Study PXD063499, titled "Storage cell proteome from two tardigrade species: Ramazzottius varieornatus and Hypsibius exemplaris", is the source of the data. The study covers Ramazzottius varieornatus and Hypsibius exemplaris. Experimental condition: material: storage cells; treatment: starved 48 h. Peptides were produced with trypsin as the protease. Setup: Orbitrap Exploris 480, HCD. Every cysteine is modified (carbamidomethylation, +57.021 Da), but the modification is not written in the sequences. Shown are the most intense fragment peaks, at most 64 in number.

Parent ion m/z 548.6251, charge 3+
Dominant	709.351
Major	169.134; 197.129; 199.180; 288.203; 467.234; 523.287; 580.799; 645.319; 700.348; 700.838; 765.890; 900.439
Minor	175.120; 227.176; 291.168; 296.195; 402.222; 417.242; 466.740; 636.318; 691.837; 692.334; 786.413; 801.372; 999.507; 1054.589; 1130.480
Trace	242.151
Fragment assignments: 175.120 is y1, 199.180 is a2, 227.176 is b2, 242.151 is internal-LQ, 288.203 is y2, 402.222 is y6++, 417.242 is y3, 466.740 is y7++, 523.287 is y8++, 580.799 is y9++, 636.318 is y10-H2O++, 645.319 is y10++, 700.348 is y11-H2O++, 700.838 is y11-NH3++, 709.351 is y11++, 765.890 is y12++, 786.413 is y6-NH3
What it could be:
1. LLQEDLETERELR (0.99)
Modifications: none; Calculated mass: 1642.8526 Da; Bonds covered: 10 of 12; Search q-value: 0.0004; Observed mass: 1642.853 Da